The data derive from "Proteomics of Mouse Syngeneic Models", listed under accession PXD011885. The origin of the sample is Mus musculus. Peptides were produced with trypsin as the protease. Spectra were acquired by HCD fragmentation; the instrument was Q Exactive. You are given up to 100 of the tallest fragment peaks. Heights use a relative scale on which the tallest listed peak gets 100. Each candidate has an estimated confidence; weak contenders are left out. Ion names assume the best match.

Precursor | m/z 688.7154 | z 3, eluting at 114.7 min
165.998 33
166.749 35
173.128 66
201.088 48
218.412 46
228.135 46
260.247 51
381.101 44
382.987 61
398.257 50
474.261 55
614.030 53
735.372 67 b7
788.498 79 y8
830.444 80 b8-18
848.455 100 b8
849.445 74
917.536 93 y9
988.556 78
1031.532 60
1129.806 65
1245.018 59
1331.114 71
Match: QPVPTPDLVEAEVGSTALLK
Posterior probability: 0.90
Modifications: none; Chemical formula: C92H154N22O31; Calculated monoisotopic mass: 2063.1150 Da; Cleavages seen: 4 of 19; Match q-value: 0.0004; Protein match: Cell surface glycoprotein MUC18 (Mcam, Q8R2Y2); Position in protein: 30-49; Precursor neutral mass: 2063.124 Da; Order taken from the database: Q1-D7, V9-A11, V13-K20